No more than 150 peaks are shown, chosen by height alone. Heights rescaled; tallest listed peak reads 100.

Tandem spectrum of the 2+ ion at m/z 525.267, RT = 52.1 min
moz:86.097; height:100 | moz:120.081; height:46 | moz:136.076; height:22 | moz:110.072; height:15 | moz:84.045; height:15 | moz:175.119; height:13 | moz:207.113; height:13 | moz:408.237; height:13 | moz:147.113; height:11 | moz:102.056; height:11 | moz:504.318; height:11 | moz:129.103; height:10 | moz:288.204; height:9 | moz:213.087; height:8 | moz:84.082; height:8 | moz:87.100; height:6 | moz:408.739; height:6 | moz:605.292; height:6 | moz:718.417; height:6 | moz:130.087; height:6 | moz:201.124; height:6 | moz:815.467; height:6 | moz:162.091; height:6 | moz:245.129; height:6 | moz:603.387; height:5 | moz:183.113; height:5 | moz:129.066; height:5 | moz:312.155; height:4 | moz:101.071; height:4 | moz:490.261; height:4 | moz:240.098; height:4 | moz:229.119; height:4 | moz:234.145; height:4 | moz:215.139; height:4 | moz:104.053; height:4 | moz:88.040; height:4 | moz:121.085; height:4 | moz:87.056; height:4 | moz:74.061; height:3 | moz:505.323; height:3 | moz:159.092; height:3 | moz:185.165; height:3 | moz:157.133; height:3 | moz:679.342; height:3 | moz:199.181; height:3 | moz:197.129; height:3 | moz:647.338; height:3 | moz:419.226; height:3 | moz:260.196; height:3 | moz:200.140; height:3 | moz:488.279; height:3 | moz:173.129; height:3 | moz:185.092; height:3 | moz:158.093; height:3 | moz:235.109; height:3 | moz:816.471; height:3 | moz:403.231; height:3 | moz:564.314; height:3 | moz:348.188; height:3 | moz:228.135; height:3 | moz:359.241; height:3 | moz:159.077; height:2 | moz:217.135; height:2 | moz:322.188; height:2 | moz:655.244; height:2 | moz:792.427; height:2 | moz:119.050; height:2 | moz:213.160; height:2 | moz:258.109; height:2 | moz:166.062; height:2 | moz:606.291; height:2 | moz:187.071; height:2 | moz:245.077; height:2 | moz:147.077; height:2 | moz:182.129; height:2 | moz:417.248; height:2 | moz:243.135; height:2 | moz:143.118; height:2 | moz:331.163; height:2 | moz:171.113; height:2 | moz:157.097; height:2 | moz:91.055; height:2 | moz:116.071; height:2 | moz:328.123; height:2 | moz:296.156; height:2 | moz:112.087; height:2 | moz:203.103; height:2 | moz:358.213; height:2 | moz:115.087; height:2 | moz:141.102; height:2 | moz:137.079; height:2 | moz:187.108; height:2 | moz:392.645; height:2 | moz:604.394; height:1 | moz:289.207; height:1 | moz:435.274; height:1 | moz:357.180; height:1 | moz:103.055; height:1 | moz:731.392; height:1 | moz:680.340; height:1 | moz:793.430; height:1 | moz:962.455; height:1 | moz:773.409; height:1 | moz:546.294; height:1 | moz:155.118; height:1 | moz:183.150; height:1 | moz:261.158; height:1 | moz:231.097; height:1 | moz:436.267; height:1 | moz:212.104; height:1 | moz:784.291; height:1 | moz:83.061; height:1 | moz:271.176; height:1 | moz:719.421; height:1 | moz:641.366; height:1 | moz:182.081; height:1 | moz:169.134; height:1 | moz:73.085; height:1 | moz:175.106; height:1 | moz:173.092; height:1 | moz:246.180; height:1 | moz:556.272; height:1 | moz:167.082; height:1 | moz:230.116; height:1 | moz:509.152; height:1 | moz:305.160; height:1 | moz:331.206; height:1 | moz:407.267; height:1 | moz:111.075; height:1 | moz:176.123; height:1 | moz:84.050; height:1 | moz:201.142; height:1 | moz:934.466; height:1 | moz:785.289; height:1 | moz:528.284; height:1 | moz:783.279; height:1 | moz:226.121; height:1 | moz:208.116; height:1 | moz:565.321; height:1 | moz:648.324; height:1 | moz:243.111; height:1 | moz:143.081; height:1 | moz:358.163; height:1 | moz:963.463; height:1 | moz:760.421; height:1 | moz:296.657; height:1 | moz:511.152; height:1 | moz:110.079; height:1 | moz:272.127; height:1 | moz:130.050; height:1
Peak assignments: 175.119 y1 +R; 322.188 y2 +F; 435.274 y3 +I; 564.314 y4 +E; 679.342 y5 +D; 792.427 y6 +L; 258.109 b2 +EQ; 158.093 y1-NH3; 305.160 y2-NH3; 240.098 b2-H2O; 102.056 a1; 230.116 a2; 357.180 int QLD; 358.163 int LDE; 84.045 E-H2O immonium; 86.097 L/I immonium; 88.040 D immonium; 101.071 Q immonium; 112.087 R-NH3 immonium; 120.081 F immonium; 87.100 L/I immonium M+1; 121.085 F immonium M+1; 176.123 y1 M+1; 565.321 y4 M+1; 680.340 y5 M+1; 793.430 y6 M+1
Sequence: EQLDEIFR
Reliability: strong
Modifications: none | Elemental formula: C46H72N12O16 | Theoretical neutral mass: 1048.5189 Da | Explained intensity: 39% | Specificity: one end was not made by the enzyme | Order taken from the database: E1-Q2

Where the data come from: The peptides result from digestion with trypsin. Frag. method: HCD.